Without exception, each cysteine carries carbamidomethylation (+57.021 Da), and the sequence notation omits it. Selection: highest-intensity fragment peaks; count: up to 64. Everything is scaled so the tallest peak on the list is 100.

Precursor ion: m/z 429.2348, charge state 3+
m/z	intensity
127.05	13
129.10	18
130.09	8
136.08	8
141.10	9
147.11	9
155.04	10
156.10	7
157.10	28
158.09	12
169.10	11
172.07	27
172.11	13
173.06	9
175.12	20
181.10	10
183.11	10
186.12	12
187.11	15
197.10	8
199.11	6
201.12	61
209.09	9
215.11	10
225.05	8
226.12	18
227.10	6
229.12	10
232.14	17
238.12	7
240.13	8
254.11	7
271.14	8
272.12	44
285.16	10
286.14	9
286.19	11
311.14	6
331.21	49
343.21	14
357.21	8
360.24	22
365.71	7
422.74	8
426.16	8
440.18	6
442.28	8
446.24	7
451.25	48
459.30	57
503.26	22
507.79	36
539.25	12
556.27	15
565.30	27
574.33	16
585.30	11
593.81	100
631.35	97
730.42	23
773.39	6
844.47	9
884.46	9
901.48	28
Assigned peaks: 147.11 is y1+ | 360.24 is y3+ | 459.30 is y4+ | 574.33 is y5+ | 631.35 is y6+ | 730.42 is y7+ | 365.71 is y7++ | 844.47 is y8+ | 422.74 is y8++ | 901.48 is y9+ | 451.25 is y9++ | 507.79 is y10++ | 565.30 is y11++ | 593.81 is y12++ | 157.10 is b2+ | 272.12 is b3+ | 556.27 is b6+ | 130.09 is y1-NH3+ | 286.19 is y2-NH3+ | 343.21 is y3-NH3+ | 172.11 is y3-NH3++ | 442.28 is y4-NH3+ | 884.46 is y9-NH3+ | 585.30 is y12-NH3++ | 254.11 is b3-H2O+ | 539.25 is b6-NH3+ | 129.10 is a2+ | 172.07 is GN internal | 173.06 is GD internal | 201.12 is DI-CO internal | 229.12 is DI internal | 271.14 is GNV internal | 285.16 is IGN internal | 286.14 is GDI internal
ID: VGDIGNVGDVGRK
Confidence: almost certain, 99%
Alternatives: nothing close
Modified residues: none; Molecular formula: C53H92N18O19; Mass error: +3.1 ppm; Share of listed intensity explained: 70%; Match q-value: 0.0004; Organism: Mytilus galloprovincialis; Stretches of unproven order: G11-R12

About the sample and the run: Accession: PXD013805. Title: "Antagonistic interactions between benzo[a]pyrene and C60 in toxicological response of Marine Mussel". Sampled organism(s): Mytilus galloprovincialis. Recorded for this sample: material: digestive gland. Digestion protease: trypsin. For these measurements the instrument was LTQ Orbitrap Velos.